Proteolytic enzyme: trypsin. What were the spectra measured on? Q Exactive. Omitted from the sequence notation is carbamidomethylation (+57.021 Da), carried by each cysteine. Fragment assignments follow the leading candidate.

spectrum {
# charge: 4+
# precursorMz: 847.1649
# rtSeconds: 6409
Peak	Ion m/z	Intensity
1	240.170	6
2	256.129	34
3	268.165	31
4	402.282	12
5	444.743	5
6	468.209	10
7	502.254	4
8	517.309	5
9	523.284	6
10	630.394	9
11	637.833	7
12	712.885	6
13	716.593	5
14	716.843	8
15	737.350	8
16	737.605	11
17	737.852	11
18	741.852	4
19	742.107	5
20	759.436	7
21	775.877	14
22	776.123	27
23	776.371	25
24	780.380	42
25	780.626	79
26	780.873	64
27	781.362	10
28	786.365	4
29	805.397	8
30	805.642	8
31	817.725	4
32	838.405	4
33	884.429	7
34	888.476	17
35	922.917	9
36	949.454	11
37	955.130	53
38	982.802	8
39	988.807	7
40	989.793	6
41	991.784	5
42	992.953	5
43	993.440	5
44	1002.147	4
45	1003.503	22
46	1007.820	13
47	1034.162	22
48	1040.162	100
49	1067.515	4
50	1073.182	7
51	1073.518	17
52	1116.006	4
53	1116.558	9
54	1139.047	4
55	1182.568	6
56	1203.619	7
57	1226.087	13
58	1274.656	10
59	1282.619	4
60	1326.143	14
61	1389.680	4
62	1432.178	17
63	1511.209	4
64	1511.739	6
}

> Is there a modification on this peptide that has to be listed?
Nope.

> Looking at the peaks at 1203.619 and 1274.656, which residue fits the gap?
The interval measures 71.037 and matches alanine (A), residue mass 71.037.

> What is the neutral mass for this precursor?
Subtract 1.00728 from the m/z and multiply the result by 4: 3384.630 Da.

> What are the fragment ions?
402.282,y3
517.309,y4
630.394,y5
759.436,y6
888.476,y7
444.743,y7^2
1003.503,y8
502.254,y8^2
1203.619,y10
1274.656,y11
637.833,y11^2
1389.680,y12
838.405,y15^2
1139.047,y21^2
1182.568,y22^2
1226.087,y23^2
817.725,y23^3
1282.619,y24^2
1326.143,y25^2
884.429,y25^3
1432.178,y27^2
955.130,y27^3
988.807,y28^3
1511.209,y29^2
1007.820,y29^3
1040.162,y30^3
1073.182,y31^3
268.165,b3
523.284,b6
737.350,y13-NH3^2
240.170,a3
256.129,PGT internal
468.209,PGTPD internal
737.852,y13-NH3^2 isotope
1073.518,y31^3 isotope

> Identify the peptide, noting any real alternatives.
APVPGTPDSLSSGSSRDVQGTDASLDEELDRVK [secure]

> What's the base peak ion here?
The signal at m/z 1040.162 corresponds to y30^3, namely the last 30 residues (PGTPDSLSSGSSRDVQGTDASLDEELDRVK), charge 3+.